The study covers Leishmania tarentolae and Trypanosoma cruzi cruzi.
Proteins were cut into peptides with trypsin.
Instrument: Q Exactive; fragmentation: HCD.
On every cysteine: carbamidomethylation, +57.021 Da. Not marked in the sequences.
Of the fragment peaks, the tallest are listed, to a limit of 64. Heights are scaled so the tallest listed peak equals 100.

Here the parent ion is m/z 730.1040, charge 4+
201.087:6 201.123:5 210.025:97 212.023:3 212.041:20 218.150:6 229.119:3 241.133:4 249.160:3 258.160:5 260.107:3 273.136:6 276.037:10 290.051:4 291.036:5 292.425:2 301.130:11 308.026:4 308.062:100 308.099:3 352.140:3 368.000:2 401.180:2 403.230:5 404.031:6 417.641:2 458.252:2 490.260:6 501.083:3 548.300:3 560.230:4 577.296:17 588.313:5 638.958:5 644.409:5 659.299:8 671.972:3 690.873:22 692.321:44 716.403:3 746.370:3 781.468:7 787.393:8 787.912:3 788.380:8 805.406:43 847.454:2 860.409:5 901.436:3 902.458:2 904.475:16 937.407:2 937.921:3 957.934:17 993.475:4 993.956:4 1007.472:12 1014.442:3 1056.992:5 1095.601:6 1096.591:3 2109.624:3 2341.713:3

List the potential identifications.
1. HYCVVKNPCVRDEAGEVVLDSSGQAK (prob. 0.99)

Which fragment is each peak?
201.123 = y2-NH3, 218.150 = y2, 273.136 = a2, 301.130 = b2, 401.180 = internal RDE, 403.230 = y4, 490.260 = y5, 560.230 = b4, 577.296 = y6, 638.958 = b16 3+, 659.299 = b5, 692.321 = y7, 787.393 = b6, 788.380 = y8-NH3, 805.406 = y8, 901.436 = b7, 904.475 = y9, 957.934 = b16 2+, 1007.472 = b17 2+

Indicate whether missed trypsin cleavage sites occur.
2, on the C-terminal side of K6 and R11.